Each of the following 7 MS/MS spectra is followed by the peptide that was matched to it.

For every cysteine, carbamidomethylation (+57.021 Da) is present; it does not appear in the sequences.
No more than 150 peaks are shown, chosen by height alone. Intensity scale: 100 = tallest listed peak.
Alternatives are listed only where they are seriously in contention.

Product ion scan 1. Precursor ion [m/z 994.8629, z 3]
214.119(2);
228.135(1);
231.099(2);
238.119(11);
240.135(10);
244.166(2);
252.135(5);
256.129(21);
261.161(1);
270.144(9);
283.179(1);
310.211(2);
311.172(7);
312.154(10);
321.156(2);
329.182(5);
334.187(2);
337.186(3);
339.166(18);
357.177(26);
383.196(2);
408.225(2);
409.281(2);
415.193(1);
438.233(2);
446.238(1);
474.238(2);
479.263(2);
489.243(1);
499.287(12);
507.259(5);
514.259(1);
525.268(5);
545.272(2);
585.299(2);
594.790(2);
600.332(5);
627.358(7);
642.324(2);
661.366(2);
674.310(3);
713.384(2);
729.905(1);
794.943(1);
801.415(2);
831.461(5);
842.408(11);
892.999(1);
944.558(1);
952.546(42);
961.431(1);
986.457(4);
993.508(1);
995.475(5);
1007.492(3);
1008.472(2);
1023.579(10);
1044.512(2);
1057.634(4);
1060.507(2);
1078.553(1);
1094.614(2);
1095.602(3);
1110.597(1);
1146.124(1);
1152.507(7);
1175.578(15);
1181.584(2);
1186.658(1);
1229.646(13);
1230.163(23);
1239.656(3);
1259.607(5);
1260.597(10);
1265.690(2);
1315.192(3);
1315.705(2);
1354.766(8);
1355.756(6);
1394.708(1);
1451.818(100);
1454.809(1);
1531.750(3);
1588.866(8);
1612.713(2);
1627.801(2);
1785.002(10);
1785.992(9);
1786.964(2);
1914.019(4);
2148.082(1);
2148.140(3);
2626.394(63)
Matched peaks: 661.37 y6 | 831.46 y8 +GI | 944.56 y9 +L | 1057.63 y10 +L | 1186.66 y11 +E | 1354.77 y13 +PA | 1451.82 y14 +P | 1588.87 y15 +H | 794.94 y15^2 | 1785.00 y17 +PV | 893.00 y17^2 | 1914.02 y18 +E | 2148.14 y20 +YA | 1229.65 y24^2 | 2626.39 y26 +PA | 256.13 b3 +SPA | 357.18 b4 +T | 525.27 b6 +PA | 1394.71 b15 | 1531.75 b16 +H | 238.12 b3-H2O | 339.17 b4-H2O | 507.26 b6-H2O | 228.14 a3 | 329.18 a4 | 214.12 internal-AAA | 240.14 internal-APA | 252.14 internal-PAT-H2O | 270.14 internal-PAT | 311.17 internal-APAA | 334.19 internal-PVH | 337.19 internal-PAPA | 408.23 internal-PAPAA | 438.23 internal-PATPA | 479.26 internal-PAPAAA | 545.27 internal-PAAAYA | 1785.99 y17+i
First choice: SPATPAPAAAYAEPVHPPAELLGIASTNLR
Probability: 0.90
Molecular formula: C134H212N36O41 | Bonds covered: 14 of 29 | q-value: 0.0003

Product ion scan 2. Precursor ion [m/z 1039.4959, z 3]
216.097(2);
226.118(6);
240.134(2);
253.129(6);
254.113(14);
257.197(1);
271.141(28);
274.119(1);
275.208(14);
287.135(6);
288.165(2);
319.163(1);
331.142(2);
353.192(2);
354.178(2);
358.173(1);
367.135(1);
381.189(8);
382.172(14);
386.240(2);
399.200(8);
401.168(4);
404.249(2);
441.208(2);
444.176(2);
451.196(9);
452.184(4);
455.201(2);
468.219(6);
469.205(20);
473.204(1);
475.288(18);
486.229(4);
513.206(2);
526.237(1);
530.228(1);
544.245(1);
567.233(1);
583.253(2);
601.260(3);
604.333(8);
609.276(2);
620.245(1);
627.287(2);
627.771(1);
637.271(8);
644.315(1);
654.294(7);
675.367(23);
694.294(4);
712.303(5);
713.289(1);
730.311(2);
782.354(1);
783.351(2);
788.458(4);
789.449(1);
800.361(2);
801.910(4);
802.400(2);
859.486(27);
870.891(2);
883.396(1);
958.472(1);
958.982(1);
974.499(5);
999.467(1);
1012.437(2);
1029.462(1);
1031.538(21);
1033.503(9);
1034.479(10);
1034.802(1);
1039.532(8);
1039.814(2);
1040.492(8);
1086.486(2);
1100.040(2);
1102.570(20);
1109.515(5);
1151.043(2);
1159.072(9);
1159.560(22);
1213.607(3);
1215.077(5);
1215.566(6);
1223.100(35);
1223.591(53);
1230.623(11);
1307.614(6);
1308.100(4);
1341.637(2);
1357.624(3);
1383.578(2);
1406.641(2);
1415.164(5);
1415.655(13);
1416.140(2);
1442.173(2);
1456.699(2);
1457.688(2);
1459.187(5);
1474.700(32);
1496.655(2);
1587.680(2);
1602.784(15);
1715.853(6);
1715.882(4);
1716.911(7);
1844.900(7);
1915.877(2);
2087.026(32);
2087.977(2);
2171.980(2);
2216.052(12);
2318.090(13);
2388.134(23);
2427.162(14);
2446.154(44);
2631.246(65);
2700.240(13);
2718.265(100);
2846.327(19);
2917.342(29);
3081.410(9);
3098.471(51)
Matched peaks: 275.21 y2 +KK | 404.25 y3 +E | 475.29 y4 +A | 604.33 y5 +E | 675.37 y6 +A | 788.46 y7 +I | 859.49 y8 +A | 974.50 y9 +D | 1031.54 y10 +G | 1102.57 y11 +A | 1230.62 y12 +Q | 1474.70 y14 +DE | 1602.78 y15 +K | 801.91 y15^2 | 1715.88 y16 +L | 1844.90 y17 +E | 958.47 y18^2 +A | 2087.03 y20 +GN | 2216.05 y21 +E | 1159.07 y22^2 +T | 2388.13 y23 +A | 1223.10 y24^2 +G | 2631.25 y25 +W | 2718.27 y26 +S | 2846.33 y27 +Q | 2917.34 y28 +A | 1459.19 y28^2 | 271.14 b3 +QAA | 399.20 b4 +Q | 486.23 b5 +S | 800.36 b8 +WGA | 257.20 y2-H2O | 386.24 y3-H2O | 1213.61 y12-NH3 | 1341.64 y13-H2O | 1456.70 y14-H2O | 1457.69 y14-NH3 | 1100.04 y21-NH3^2 | 2427.16 y24-H2O | 1307.61 y25-NH3^2 | 2700.24 y26-H2O | 1415.16 y27-NH3^2 | 253.13 b3-H2O | 254.11 b3-NH3 | 381.19 b4-H2O | 382.17 b4-NH3 | 468.22 b5-H2O | 469.21 b5-NH3 | 654.29 b6-H2O | 712.30 b7-NH3 | 782.35 b8-H2O | 783.35 b8-NH3 | 883.40 b9-H2O | 1012.44 b10-H2O | 1383.58 b14-H2O | 1496.66 b15-H2O | 870.89 b17-NH3^2 | 1034.48 b20-H2O^2 | 1033.50 precursor-H2O^3 | 216.10 internal-QS | 274.12 internal-SW | 287.14 internal-AQS | 358.17 internal-AAQS | 401.17 internal-AEAE | 958.98 y18^2+i | 1415.66 y27-NH3^2+i
First choice: QAAQSWGATEGNAELKDEQAGDAIAEAEKK
Probability: 0.99
Molecular formula: C130H206N38O51 | Bonds covered: 25 of 29 | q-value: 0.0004 | Species: Verticillium dahliae

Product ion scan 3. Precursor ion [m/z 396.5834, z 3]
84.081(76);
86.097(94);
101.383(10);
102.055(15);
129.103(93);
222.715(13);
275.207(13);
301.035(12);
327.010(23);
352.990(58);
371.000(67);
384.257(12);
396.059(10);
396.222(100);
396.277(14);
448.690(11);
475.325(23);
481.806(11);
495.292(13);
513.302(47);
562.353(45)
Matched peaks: 275.21 y2 +KK | 475.33 y4 +SL | 562.35 y5 +S | 384.26 b4 | 513.30 b5 +E | 129.10 y1-H2O | 495.29 b5-H2O | 84.08 immonium K-NH3 | 86.10 immonium L/I | 102.06 immonium E
First choice: KALAEISSLKK
Probability: 0.99
Molecular formula: C53H98N14O16 | Bonds covered: 5 of 10 | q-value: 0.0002

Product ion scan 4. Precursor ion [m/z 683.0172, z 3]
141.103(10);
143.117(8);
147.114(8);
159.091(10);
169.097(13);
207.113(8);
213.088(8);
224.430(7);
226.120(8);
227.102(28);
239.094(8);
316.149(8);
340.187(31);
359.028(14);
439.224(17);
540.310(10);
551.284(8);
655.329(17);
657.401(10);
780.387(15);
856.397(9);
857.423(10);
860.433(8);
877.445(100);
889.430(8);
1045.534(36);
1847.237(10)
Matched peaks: 147.11 y1 +K | 551.28 y5 | 780.39 y8 +GTA | 877.45 y9 +P | 439.22 y9^2 | 1045.53 y11 +PA | 889.43 b8 | 207.11 a2 | 141.10 internal-PA-CO | 169.10 internal-PA | 226.12 internal-APG | 227.10 internal-PE | 316.15 internal-LSD | 340.19 internal-PEL | 655.33 internal-PELLSD
First choice: FSPELLSDLPAPGTAGFAEK
Probability: 0.90
Molecular formula: C94H143N21O30 | Bonds covered: 6 of 19 | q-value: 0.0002

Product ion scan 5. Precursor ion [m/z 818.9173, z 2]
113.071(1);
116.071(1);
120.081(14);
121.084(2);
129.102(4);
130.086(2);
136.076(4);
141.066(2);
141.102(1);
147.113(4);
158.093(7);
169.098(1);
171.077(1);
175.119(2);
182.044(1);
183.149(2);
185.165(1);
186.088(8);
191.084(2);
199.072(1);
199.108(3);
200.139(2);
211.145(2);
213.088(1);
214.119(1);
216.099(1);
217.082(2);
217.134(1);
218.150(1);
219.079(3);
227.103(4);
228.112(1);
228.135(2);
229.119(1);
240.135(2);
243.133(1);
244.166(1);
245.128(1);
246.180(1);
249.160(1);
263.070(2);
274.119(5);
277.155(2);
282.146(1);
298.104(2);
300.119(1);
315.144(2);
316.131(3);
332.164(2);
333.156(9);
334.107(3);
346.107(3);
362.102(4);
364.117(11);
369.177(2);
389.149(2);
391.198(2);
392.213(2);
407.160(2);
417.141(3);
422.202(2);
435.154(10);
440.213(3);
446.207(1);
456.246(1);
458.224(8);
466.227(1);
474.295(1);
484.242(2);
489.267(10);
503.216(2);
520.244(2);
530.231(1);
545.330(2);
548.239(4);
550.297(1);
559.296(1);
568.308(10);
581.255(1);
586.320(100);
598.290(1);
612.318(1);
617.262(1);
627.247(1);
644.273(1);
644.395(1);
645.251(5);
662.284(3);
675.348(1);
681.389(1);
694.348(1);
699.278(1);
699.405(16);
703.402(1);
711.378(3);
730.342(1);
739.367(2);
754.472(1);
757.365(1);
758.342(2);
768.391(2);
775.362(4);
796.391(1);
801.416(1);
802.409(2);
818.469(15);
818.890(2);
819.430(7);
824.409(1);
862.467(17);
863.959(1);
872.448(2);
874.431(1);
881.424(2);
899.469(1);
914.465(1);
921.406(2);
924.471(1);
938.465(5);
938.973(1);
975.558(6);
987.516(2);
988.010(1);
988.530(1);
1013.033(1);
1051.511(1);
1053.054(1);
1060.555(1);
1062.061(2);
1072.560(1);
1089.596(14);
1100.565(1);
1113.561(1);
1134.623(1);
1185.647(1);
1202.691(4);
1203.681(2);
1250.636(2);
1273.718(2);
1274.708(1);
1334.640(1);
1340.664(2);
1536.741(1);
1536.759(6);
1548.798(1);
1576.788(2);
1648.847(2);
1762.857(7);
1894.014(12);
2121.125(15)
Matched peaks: 147.11 y1 +K | 218.15 y2 +A | 392.21 y4 +SS | 489.27 y5 +P | 586.32 y6 +P | 699.41 y7 +L | 862.47 y8 +Y | 975.56 y9 +L | 1089.60 y10 +N | 1273.72 y12 +AL | 768.39 y14^2 +DM[Oxidation] | 217.08 b2 +TD | 364.12 b3 +M[Oxidation] | 435.15 b4 +A | 548.24 b5 +L | 662.28 b6 +N | 775.36 b7 +L | 1051.51 b9 +YL | 129.10 y1-H2O | 130.09 y1-NH3 | 200.14 y2-H2O | 568.31 y6-H2O | 681.39 y7-H2O | 1072.56 y10-NH3 | 1185.65 y11-NH3 | 199.07 b2-H2O | 300.12 b3-CH4SO | 346.11 b3-H2O | 417.14 b4-H2O | 484.24 b5-CH4SO | 530.23 b5-H2O | 644.27 b6-H2O | 645.25 b6-NH3 | 758.34 b7-NH3 | 874.43 b8-CH4SO | 921.41 b8-NH3 | 987.52 b9-CH4SO | 407.16 a4 | 520.24 a5 | 183.15 internal-LP-CO | 191.08 internal-M[Oxidation]A-CO | 211.15 internal-LP | 219.08 internal-M[Oxidation]A | 228.14 internal-LN | 249.16 internal-LY-CO | 263.07 internal-DM[Oxidation] | 277.16 internal-LY | 282.15 internal-PPS | 332.16 internal-M[Oxidation]AL | 334.11 internal-DM[Oxidation]A | 369.18 internal-PPSS | 391.20 internal-NLY | 440.21 internal-PPSSA | 446.21 internal-M[Oxidation]ALN | 136.08 immonium Y
First choice: TDM[Oxidation]ALNLYLPPSSAK
Probability: 0.99
Molecular formula: C72H117N17O24S | Bonds covered: 13 of 14 | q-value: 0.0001

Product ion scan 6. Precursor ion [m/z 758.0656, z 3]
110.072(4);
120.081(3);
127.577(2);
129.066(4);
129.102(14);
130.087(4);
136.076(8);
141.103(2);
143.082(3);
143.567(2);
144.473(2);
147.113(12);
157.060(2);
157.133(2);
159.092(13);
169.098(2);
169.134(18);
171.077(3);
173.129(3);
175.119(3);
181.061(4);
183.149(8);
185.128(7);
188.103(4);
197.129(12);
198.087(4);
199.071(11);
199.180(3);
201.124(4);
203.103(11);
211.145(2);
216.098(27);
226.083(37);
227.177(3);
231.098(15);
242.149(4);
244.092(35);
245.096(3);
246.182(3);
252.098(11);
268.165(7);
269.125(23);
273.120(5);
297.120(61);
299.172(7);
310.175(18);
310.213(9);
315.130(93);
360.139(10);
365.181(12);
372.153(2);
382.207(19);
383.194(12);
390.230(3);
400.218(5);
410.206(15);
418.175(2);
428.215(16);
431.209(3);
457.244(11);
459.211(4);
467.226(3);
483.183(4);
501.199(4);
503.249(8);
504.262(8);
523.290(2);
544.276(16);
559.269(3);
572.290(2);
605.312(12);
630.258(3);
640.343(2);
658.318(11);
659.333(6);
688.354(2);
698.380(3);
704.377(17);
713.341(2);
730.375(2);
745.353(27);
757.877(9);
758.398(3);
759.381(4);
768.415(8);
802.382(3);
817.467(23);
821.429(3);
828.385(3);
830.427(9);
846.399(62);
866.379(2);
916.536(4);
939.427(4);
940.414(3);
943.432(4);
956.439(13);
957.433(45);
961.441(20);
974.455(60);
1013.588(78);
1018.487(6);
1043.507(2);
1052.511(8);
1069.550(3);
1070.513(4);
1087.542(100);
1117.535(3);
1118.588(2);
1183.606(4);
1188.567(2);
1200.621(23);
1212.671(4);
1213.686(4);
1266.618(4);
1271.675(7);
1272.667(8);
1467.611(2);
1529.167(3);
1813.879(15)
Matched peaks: 147.11 y1 +K | 246.18 y2 +V | 504.26 y4 +EE | 605.31 y5 +T | 704.38 y6 +V | 817.47 y7 +L | 916.54 y8 +V | 1013.59 y9 +P | 1212.67 y12 +GAA | 231.10 b2 +TE | 360.14 b3 +E | 459.21 b4 +V | 688.35 b6 +KT | 961.44 b9 +DSA | 1117.54 b11 +VG | 559.27 b11^2 | 1188.57 b12 +A | 129.10 y1-H2O | 130.09 y1-NH3 | 943.43 b9-H2O | 1043.51 b10-NH3 | 203.10 a2
First choice: TEEVKTDSAVGAAPVLVTEEVK
Probability: 0.99
Molecular formula: C98H166N24O37 | Bonds covered: 16 of 21 | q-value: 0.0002

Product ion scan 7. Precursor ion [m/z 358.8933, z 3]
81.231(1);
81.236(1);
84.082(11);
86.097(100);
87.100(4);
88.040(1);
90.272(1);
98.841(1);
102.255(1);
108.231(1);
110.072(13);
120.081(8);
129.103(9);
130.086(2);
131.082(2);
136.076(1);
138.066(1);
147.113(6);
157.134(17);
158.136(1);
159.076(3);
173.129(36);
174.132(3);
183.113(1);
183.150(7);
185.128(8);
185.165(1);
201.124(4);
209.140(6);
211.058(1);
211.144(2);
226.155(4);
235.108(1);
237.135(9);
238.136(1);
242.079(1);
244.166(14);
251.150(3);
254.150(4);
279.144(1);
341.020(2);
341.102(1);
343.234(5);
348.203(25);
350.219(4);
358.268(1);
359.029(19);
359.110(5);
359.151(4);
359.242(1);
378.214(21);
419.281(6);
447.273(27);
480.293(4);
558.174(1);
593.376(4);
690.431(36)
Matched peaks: 147.11 y1 +K | 244.17 y2 +P | 343.23 y3 +V | 480.29 y4 +H | 593.38 y5 +L | 690.43 y6 +P | 185.13 b2 +LA | 129.10 y1-H2O | 130.09 y1-NH3 | 226.16 y2-H2O | 254.15 b3-H2O | 157.13 a2 | 131.08 internal-AS-CO | 159.08 internal-AS | 173.13 internal-SL-CO | 183.11 internal-SL-H2O | 183.15 internal-LP-CO | 201.12 internal-SL | 209.14 internal-HV-CO | 211.14 internal-LP | 237.14 internal-HV | 251.15 internal-LH | 348.20 internal-PLH | 350.22 internal-LHV | 447.27 internal-PLHV | 84.08 immonium K-NH3 | 86.10 immonium L/I | 110.07 immonium H | 87.10 immonium L/I+i | 158.14 a2+i | 174.13 internal-SL-CO+i | 238.14 internal-HV+i
First choice: LASLPLHVPK
Probability: 0.99
Molecular formula: C51H87N13O12 | Bonds covered: 7 of 9 | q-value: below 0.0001 | Species: Verticillium dahliae

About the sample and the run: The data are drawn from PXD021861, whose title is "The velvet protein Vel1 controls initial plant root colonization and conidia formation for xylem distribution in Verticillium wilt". Taxonomy: Verticillium dahliae JR2. Proteins were cut into peptides with trypsin. Analysis was carried out on Q Exactive HF. These are deconvoluted peaks, so an ion of higher charge, the precursor included, can appear at its 1+ m/z.